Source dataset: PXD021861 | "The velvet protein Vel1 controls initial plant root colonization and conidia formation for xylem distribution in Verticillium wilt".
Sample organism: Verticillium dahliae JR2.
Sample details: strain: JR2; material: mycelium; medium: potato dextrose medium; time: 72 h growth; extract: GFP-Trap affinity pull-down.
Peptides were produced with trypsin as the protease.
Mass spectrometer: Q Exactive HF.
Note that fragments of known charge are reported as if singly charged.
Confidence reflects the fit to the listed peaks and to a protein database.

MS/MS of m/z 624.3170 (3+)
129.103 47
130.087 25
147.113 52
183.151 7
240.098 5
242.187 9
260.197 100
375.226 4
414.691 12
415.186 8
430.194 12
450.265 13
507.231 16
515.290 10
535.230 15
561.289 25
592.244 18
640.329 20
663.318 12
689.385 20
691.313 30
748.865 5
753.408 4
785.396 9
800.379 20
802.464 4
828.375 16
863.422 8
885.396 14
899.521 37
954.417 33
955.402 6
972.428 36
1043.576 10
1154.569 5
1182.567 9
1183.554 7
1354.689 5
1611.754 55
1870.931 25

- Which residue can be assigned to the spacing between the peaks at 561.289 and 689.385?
  The peaks are 128.096 apart, matching lysine (K) with residue mass 128.095.

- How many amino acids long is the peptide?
  Length: 18 residues.

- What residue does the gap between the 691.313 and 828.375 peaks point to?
  That is a gap of 137.062, so it matches histidine (H) (residue mass 137.059).

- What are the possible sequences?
    (-17.03)-QQGTHGVHGSPLKADDIK - confident, 99%

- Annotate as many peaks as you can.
  y1-18 129.103
y1-17 130.087
y1 147.113
b2 240.098
y2-18 242.187
y2 260.197
y3 375.226
b8^2+ 414.691
internal ADDI 415.186
internal KADD 430.194
y8^2+ 450.265
a5 507.231
b5 535.230
y5 561.289
b6 592.244
internal PLKADD 640.329
a7 663.318
y6 689.385
b7 691.313
b15^2+ 748.865
a8 800.379
y7 802.464
b8 828.375
b9 885.396
y8 899.521
b10-18 954.417
b10-17 955.402
b10 972.428
y10 1043.576
a12 1154.569
b12 1182.567
b16 1611.754
precursor 1870.931

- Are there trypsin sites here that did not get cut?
  It contains 1, located after K13.

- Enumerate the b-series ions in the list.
  b2, b5, b6, b7, b8, b9, b10, b12, b15 and b16.

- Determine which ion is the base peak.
  The identity of the m/z 260.197 peak is y2: the last 2 residues (IK), charge 1+.

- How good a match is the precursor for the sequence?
  The expected m/z is 624.3184, making the error -2.2 ppm.